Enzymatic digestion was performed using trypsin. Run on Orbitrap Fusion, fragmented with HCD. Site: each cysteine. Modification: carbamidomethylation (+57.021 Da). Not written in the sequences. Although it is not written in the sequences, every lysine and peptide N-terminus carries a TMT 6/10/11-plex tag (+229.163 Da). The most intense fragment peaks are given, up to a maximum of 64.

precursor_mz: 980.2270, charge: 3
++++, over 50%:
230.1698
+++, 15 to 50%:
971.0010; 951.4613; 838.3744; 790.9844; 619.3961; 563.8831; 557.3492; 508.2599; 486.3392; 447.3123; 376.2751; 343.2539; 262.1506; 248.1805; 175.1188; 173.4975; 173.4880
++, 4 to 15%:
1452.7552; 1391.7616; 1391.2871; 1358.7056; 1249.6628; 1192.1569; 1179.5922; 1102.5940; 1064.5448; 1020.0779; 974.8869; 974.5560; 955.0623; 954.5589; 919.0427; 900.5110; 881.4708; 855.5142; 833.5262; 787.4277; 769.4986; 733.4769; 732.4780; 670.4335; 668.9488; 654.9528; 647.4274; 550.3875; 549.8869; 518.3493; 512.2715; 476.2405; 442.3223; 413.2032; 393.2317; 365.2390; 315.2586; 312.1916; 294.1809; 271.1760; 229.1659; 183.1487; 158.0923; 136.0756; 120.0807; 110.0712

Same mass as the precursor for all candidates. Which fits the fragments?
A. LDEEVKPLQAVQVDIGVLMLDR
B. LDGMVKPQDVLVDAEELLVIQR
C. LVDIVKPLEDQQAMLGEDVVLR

C
b and y ions that find a matching peak: 3 for A, 2 for B and 18 for C.

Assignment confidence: very strong
Labelled peaks: y1-NH3 at 158.0923, y1 at 175.1188, intact tag at 230.1698, y2-NH3 at 271.1760, a1 at 315.2586, b1 at 343.2539, b2 at 442.3223, y4 at 486.3392, b3 at 557.3492, b6++ at 563.8831, b8++ at 668.9488, b4 at 670.4335, b9++ at 733.4769, b5 at 769.4986, y7 at 787.4277, b10++ at 790.9844, y8 at 900.5110, b12++ at 919.0427, b13++ at 954.5589, b13++ isotope at 955.0623, prec-NH3+++ at 974.5560, prec-NH3+++ isotope at 974.8869, b14++ at 1020.0779, y10 at 1102.5940, y12 at 1358.7056